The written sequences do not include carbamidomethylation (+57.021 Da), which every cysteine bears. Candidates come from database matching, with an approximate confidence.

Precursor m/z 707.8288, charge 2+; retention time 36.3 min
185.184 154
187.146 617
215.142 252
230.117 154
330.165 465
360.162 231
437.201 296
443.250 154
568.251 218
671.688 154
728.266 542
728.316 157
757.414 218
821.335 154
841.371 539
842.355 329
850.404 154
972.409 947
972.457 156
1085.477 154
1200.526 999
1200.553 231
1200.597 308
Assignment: TIDLMICMFDR
Confidence: very strong
Modified residues: only the fixed ones
Formula: C60H99N15O18S3
Calculated monoisotopic mass: 1413.6455 Da
Precursor error: -1.7 ppm
Matched intensity: 71%
Bonds covered: 7 of 10
Precursor neutral mass: 1413.643 Da
Peak identities: 1200.526 (y9) | 972.409 (y7) | 187.146 (a2) | 728.266 (y5) | 841.371 (y6) | 330.165 (b3) | 437.201 (y3) | 215.142 (b2) | 360.162 (int DLM) | 568.251 (y4) | 443.250 (b4) | 1085.477 (y8)

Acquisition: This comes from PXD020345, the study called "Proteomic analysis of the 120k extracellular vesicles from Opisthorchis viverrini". In terms of species, the sample is from Opisthorchis viverrini. Recorded for this sample: material: 120k extracellular vesicles from adult worm excretory/secretory products; medium: RPMI 1640 with 1% glucose; extract: intravesicular cargo proteins (sonication release); fraction: gel slice 5. The protease here was trypsin. The instrument was TripleTOF 6600.